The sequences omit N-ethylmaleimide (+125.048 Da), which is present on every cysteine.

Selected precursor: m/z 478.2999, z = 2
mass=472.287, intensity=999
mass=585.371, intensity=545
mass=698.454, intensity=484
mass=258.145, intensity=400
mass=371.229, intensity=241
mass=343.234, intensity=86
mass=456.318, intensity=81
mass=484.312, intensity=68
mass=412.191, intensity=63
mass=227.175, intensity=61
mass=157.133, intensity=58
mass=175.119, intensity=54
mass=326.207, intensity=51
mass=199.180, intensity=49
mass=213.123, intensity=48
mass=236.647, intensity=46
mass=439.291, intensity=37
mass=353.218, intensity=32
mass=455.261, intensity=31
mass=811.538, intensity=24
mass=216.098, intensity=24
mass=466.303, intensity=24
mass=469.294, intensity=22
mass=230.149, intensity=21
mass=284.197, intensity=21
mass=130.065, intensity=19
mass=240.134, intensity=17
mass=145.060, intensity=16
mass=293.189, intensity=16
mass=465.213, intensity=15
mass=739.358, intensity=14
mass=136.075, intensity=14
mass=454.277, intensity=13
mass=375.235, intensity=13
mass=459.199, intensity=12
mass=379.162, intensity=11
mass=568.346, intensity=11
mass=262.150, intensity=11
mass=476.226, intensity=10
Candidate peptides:
- SGLLLPLSR [99%]
Modified residues: none; Precursor error: -1.0 ppm; Share of listed intensity explained: 90%; Bond coverage: 7 of 8; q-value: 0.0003; Neutral mass: 954.585 Da
Matched peaks:
m/z 145.060: b2
m/z 175.119: y1
m/z 199.180: internal LL-CO
m/z 227.175: internal LL
m/z 230.149: a3
m/z 236.647: y4(2+)
m/z 240.134: b3-H2O
m/z 258.145: b3
m/z 262.150: y2
m/z 284.197: internal GLL
m/z 293.189: y5(2+)
m/z 343.234: a4
m/z 353.218: b4-H2O
m/z 371.229: b4
m/z 375.235: y3
m/z 454.277: y4-H2O
m/z 455.261: y4-NH3
m/z 456.318: a5
m/z 466.303: b5-H2O
m/z 469.294: precursor-H2O(2+)
m/z 472.287: y4
m/z 484.312: b5
m/z 568.346: y5-NH3
m/z 585.371: y5
m/z 698.454: y6
m/z 811.538: y7

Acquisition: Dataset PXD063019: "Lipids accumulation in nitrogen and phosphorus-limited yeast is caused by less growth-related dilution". The study covers Yarrowia lipolytica and Rhodotorula toruloides. The sample: strain: IFO0880; material: cells; method: label-free data-dependent acquisition, Orbitrap Fusion Lumos. The digest was prepared with trypsin. Ions fragmented via HCD.